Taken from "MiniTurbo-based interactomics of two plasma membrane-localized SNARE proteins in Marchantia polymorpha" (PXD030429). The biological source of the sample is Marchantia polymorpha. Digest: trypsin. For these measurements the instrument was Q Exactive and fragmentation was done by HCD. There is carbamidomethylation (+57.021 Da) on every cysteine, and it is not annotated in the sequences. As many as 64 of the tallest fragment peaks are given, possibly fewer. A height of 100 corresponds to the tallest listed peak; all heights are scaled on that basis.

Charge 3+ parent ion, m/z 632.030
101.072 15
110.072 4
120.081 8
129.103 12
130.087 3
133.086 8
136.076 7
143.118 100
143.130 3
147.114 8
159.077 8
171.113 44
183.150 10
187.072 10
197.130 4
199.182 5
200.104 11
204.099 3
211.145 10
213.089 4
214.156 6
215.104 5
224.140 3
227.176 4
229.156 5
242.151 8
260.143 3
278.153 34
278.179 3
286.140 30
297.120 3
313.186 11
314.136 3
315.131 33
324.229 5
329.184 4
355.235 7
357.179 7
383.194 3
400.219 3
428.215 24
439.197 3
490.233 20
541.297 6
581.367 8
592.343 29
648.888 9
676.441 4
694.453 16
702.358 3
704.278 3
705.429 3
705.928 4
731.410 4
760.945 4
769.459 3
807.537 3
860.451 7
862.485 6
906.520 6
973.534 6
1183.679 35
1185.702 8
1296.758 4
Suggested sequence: AVDAQLLPLIEKIPDMK (near certain)
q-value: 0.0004
Protein: Large ribosomal subunit protein uL6 N-terminal domain-containing protein (AXG93_4421s1160, A0A176WI35)
Residues: 197-213
Measured neutral mass: 1893.068 Da
What each peak is:
101.072	imm. Q
129.103	y1-H2O
130.087	y1-NH3
143.118	a2
147.114	y1
159.077	int(DA-CO)
171.113	b2
183.150	int(LP-CO)
187.072	int(DA)
199.182	int(LL-CO)
200.104	int(AQ)
211.145	int(LP)
213.089	int(PD)
214.156	int(QL-CO)
215.104	int(VD)
227.176	int(LL)
242.151	int(QL)
260.143	y2-H2O
278.153	y2
286.140	b3
313.186	int(AQL)
315.131	int(DAQ)
324.229	int(LLP)
329.184	a4
355.235	int(QLL)
357.179	b4
428.215	int(DAQL)
490.233	y4
581.367	int(PLIEK)
592.343	y10++
648.888	y11++
694.453	int(PLIEKI)
705.429	y12++
705.928	y12++ isotope
731.410	y6
760.945	y13-NH3++
769.459	y13++
860.451	y7
862.485	y15++
973.534	y8
1183.679	y10
1296.758	y11